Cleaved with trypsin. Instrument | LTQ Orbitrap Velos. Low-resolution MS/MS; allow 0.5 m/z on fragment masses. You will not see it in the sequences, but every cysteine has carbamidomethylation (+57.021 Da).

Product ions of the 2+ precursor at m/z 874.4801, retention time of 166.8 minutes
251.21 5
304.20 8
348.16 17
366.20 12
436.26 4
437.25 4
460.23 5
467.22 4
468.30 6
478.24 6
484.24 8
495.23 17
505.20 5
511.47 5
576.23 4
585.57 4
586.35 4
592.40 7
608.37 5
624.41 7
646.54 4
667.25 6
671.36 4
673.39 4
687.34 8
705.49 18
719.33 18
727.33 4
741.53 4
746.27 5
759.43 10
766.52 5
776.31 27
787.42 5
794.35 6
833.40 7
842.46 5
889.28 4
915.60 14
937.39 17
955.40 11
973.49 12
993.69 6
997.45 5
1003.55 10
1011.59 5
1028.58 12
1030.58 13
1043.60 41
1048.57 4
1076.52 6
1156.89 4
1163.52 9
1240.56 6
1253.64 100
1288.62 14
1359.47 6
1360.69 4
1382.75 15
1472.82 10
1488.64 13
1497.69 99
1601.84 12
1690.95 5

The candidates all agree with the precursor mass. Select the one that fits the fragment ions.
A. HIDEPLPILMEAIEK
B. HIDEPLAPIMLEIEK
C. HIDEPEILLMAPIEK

A
Matched b and y fragment ions: 18 for A, 15 for B and 11 for C.

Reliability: secure
What each peak is: {"b2": 251.21, "b3-H2O": 348.16, "b3": 366.20, "y4": 460.23, "a4": 467.22, "b4-NH3": 478.24, "b4": 495.23, "b5": 592.40, "b6-H2O": 687.34, "b6": 705.49, "y7": 833.40, "b8": 915.60, "b9-NH3": 1011.59, "b9": 1028.58, "y9": 1043.60, "y11": 1253.64, "b11": 1288.62, "y12": 1382.75, "b13": 1472.82, "y13": 1497.69, "b14": 1601.84}